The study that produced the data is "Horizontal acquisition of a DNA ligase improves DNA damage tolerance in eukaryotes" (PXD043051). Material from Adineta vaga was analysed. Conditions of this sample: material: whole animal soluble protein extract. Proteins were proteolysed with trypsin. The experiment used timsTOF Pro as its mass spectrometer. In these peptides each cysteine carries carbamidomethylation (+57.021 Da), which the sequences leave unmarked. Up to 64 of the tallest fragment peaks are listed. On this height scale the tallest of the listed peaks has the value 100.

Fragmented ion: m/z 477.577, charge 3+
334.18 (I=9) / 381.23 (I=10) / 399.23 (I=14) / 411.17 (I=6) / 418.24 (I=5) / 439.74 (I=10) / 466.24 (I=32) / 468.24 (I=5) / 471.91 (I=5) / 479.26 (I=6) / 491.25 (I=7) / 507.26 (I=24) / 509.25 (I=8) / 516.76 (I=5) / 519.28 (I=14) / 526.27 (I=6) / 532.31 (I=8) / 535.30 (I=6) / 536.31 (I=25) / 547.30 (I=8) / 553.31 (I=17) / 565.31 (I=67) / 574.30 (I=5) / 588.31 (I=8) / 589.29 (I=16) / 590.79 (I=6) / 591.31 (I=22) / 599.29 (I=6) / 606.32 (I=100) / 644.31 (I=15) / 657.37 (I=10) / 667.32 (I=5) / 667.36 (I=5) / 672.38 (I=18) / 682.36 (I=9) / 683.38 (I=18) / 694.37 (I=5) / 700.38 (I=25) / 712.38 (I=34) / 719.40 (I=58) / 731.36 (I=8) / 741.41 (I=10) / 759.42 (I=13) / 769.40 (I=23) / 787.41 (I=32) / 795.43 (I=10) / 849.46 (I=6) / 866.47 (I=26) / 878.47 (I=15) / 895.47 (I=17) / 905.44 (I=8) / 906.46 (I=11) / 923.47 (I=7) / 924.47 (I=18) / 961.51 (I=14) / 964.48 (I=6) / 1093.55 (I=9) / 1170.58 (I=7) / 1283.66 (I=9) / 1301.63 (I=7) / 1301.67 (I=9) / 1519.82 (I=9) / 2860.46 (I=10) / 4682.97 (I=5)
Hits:
- ELRPGFSHWSSK [0.99]
Formula: C65H95N19O18; Backbone bonds with an ion: 7 of 11
Fragment annotation:
y4	507.26
y5 +H	644.31
y6 +S	731.36
y11	1301.67
b3 +ELR	399.23
b5 +PG	553.31
b6 +F	700.38
b7 +S	787.41
b8 +H	924.47
b10 2+ +WS	599.29
y10-H2O	1170.58
y11-H2O	1283.66
b3-H2O	381.23
b4-NH3	479.26
b5-H2O	535.30
b6-H2O	682.36
b7-H2O	769.40
b8-H2O	906.46
b10-NH3 2+	590.79
a6	672.38
a7	759.42
parent-NH3 3+	471.91
internal-SHW	411.17